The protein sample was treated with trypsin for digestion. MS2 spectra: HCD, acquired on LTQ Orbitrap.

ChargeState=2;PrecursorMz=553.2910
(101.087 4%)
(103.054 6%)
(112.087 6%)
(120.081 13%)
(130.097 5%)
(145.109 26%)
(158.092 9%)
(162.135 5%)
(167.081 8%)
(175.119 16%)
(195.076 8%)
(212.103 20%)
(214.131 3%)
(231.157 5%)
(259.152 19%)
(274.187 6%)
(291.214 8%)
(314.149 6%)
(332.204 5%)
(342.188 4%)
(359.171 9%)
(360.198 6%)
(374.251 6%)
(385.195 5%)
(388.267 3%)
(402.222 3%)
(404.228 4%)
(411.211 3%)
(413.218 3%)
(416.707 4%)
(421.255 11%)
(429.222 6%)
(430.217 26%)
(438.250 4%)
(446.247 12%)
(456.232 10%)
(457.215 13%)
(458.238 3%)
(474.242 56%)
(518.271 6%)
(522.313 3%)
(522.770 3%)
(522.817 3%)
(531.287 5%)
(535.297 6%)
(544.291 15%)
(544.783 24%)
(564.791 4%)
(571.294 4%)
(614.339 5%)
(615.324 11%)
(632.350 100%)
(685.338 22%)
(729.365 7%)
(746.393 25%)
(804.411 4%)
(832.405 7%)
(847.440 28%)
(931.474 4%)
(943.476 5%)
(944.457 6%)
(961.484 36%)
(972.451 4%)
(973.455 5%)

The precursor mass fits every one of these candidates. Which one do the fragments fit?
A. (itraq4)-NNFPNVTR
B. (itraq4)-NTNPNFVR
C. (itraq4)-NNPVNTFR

B
Looking at matched b and y ions, we get 4 for A, 14 for B and 4 for C.

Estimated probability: 0.90
Assigned peaks: 175.119: y1, 274.187: y2, 421.255: y3, 535.297: y4, 632.350: y5, 746.393: y6, 847.440: y7, 259.152: b1, 360.198: b2, 474.242: b3, 571.294: b4, 685.338: b5, 832.405: b6, 931.474: b7, 158.092: y1-NH3, 404.228: y3-NH3, 518.271: y4-NH3, 615.324: y5-NH3, 729.365: y6-NH3, 342.188: b2-H2O, 456.232: b3-H2O, 457.215: b3-NH3, 231.157: a1, 332.204: a2, 446.247: a3, 804.411: a6, 544.291: parent-H2O²⁺, 544.783: parent-NH3²⁺, 212.103: int. NP, 359.171: int. PNF, 458.238: int. PNFV, 112.087: immonium R-NH3, 120.081: immonium F, 145.109: intact tag